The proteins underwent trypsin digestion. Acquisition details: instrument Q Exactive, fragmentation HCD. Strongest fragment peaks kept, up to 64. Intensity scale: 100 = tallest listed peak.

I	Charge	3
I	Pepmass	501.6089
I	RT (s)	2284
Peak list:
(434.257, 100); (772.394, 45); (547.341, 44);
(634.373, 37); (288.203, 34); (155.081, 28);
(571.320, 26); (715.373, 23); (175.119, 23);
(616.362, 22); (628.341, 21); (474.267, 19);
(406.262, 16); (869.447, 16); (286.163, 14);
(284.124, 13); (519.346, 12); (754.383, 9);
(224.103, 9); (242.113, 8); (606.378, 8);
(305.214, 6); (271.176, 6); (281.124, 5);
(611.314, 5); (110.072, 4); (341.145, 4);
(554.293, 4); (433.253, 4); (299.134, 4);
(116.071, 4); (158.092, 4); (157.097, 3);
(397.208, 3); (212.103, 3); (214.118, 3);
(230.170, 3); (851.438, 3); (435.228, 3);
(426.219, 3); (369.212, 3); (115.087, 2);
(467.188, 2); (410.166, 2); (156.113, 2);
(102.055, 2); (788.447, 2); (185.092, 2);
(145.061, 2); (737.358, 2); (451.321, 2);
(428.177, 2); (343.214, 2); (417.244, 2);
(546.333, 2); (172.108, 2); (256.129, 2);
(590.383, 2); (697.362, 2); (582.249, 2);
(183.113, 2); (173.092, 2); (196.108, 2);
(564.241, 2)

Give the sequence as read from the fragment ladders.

The precursor at m/z 501.6089 with charge 3+ has a neutral mass of 1501.805 Da.

y-ion ladder, read starting at the C-terminus, from H2O plus a proton (19.018):
y1 175.119: +156.101 = R
y2 288.203: +113.084 = L/I
y3 417.244: +129.041 = E
y4 474.267: +57.023 = G
y5 571.320: +97.053 = P
y6 628.341: +57.021 = G
y7 715.373: +87.032 = S
y8 772.394: +57.021 = G
y9 869.447: +97.053 = P
From the final y ion to the full peptide (MH+): 633.37 = residues not identified by this step

b ladder, read from the N-terminal end, beginning with a proton (1.007):
b1 434.257: +433.250 = E with the terminal +304.21
b2 547.341: +113.084 = L/I
b3 634.373: +87.032 = S
b5 788.447: +154.074 = a gap (could be G + P, in either order)

Sequence matched: [TMTpro]-EISPGSGPGEIR (theoretical mass 1501.806 Da). The steps do not tell L from I, so the letters chosen there are not shown by the ladders.

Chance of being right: 99%
Assigned peaks:
mz,ion
102.055,immonium E
145.061,internal GS
155.081,internal PG
157.097,internal SP-CO
158.092,y1-NH3
175.119,y1
185.092,internal SP
212.103,internal GPG
224.103,internal SPG-H2O
242.113,internal SPG
271.176,y2-NH3
284.124,internal PGE
286.163,y5 2+
288.203,y2
299.134,internal PGSG
305.214,intact tag
341.145,internal GPGE
397.208,internal PGEI
406.262,a1
417.244,y3
426.219,y9-H2O 2+
434.257,b1
435.228,y9 2+
474.267,y4
519.346,a2
547.341,b2
554.293,y5-NH3
571.320,y5
606.378,a3
611.314,y6-NH3
616.362,b3-H2O
628.341,y6
634.373,b3
697.362,y7-H2O
715.373,y7
754.383,y8-H2O
772.394,y8
788.447,b5
851.438,y9-H2O
869.447,y9